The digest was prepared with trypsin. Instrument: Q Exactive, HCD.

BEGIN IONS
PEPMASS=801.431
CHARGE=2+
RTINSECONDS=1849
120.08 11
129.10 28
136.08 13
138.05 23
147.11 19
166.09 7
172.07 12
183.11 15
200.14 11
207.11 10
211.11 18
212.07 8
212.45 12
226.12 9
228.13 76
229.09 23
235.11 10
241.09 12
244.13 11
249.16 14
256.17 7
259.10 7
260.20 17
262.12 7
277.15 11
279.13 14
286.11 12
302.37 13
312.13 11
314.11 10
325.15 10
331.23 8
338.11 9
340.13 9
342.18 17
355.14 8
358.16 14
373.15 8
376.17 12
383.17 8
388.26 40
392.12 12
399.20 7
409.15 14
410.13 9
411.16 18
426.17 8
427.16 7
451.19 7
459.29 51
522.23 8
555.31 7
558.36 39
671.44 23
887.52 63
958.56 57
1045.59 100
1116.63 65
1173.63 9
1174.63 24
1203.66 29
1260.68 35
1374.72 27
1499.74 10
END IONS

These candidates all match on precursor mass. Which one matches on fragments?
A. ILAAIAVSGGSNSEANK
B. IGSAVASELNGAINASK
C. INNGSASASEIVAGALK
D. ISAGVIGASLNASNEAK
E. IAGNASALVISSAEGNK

INNGSASASEIVAGALK, candidate C.

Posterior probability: 0.99
Annotated peaks: {"y1-H2O": 129.10, "y1": 147.11, "NG internal": 172.07, "a2": 200.14, "b2-NH3": 211.11, "b2": 228.13, "NN internal": 229.09, "NGS-H2O internal": 241.09, "NGS internal": 259.10, "y2": 260.20, "NNG internal": 286.11, "b3-NH3": 325.15, "y3": 331.23, "b3": 342.18, "NNGS internal": 373.15, "y4": 388.26, "b4": 399.20, "y5": 459.29, "y6": 558.36, "y7": 671.44, "y9": 887.52, "y10": 958.56, "y11": 1045.59, "y12": 1116.63, "y13": 1203.66, "y14": 1260.68, "y15": 1374.72}